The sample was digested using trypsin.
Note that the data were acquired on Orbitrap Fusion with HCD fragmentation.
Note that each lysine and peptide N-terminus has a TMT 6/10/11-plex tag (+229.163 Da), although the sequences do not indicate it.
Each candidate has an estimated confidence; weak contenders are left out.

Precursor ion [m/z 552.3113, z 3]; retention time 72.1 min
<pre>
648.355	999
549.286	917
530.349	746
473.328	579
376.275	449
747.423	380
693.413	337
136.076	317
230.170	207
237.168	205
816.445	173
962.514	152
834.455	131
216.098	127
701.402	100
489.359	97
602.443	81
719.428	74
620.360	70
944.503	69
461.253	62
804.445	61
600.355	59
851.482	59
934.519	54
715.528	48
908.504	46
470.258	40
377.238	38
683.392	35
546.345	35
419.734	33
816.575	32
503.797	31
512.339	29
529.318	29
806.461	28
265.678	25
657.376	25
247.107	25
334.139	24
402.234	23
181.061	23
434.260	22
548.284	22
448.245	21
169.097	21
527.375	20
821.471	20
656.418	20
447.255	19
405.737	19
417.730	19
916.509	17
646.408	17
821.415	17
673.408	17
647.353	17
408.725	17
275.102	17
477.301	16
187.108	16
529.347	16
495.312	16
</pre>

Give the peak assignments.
{"136.076": "immonium Y", "169.097": "internal VS-H2O", "187.108": "internal VS", "216.098": "internal SQ", "230.170": "intact tag", "237.168": "y2^2", "265.678": "y3^2", "376.275": "y1", "377.238": "b1", "434.260": "b2", "473.328": "y2", "512.339": "y3-H2O", "530.349": "y3", "549.286": "b3", "620.360": "a4", "648.355": "b4", "693.413": "y4", "719.428": "a5", "747.423": "b5", "804.445": "y5-NH3", "806.461": "a6", "816.445": "b6-H2O", "821.471": "y5", "834.455": "b6", "908.504": "y6", "934.519": "a7", "944.503": "b7-H2O", "962.514": "b7"}

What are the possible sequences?
FGDVVSQYGPK (confidence 0.99)
Further peaks fit a co-eluting peptide: ELGATHTLLLK, charge 3, m/z 552.01; its peaks: y2 489.359, b3 529.318, b4 600.355, y3 602.443, b5 701.402, y4 715.528, y5 816.575